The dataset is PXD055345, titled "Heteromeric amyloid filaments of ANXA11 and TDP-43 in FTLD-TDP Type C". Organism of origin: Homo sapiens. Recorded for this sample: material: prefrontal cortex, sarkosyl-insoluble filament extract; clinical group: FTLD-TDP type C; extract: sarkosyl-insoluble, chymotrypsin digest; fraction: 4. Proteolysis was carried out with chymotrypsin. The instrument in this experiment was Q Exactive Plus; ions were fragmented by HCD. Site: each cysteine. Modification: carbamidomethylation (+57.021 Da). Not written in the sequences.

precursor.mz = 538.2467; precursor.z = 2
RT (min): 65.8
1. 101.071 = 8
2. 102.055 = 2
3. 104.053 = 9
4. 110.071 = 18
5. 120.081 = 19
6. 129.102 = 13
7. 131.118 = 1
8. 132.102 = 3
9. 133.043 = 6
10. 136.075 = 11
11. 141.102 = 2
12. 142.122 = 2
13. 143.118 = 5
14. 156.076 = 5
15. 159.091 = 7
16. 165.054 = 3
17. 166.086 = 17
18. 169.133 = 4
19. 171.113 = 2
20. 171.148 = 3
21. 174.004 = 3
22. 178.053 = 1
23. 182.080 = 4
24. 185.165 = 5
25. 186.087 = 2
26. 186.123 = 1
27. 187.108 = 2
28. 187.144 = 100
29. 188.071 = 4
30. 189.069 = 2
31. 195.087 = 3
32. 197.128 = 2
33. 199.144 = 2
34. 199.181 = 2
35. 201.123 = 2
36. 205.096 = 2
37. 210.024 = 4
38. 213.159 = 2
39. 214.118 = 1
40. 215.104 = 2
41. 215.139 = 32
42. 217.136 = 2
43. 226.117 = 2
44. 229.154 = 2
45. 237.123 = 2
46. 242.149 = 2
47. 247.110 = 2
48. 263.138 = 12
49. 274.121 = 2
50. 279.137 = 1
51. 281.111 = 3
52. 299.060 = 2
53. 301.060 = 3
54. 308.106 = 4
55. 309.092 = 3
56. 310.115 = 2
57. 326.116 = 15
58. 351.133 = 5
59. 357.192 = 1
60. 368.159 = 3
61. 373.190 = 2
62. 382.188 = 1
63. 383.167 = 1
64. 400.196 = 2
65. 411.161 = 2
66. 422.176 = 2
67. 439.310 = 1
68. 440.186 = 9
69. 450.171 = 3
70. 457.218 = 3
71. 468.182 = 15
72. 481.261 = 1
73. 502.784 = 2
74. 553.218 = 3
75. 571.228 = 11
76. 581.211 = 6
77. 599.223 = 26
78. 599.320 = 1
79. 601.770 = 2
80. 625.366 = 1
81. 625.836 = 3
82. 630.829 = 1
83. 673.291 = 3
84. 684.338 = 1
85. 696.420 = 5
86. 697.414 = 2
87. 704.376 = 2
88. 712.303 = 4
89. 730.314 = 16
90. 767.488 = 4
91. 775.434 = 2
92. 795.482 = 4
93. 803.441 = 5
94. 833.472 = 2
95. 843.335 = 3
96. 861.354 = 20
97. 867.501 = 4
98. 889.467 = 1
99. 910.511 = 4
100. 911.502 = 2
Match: TLMGTDGHPF
How sure: 99%
Mods: none
Molecular formula: C47H70N12O15S
Theoretical neutral mass: 1074.4804 Da
Bonds covered: 7 of 9
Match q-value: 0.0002
Source protein: Glutamine synthetase (GLUL, P15104)
Protein's organism: Homo sapiens
Labelled peaks: 104.053 = immonium M, 110.071 = immonium H, 120.081 = immonium F, 166.086 = y1, 187.144 = a2, 189.069 = internal-MG, 195.087 = internal-GH, 197.128 = b2-H2O, 215.139 = b2, 263.138 = y2, 310.115 = internal-DGH, 382.188 = y3-H2O, 400.196 = y3, 411.161 = internal-TDGH, 422.176 = y8-H2O++, 457.218 = y4, 673.291 = y6, 712.303 = y7-H2O, 730.314 = y7, 843.335 = y8-H2O, 861.354 = y8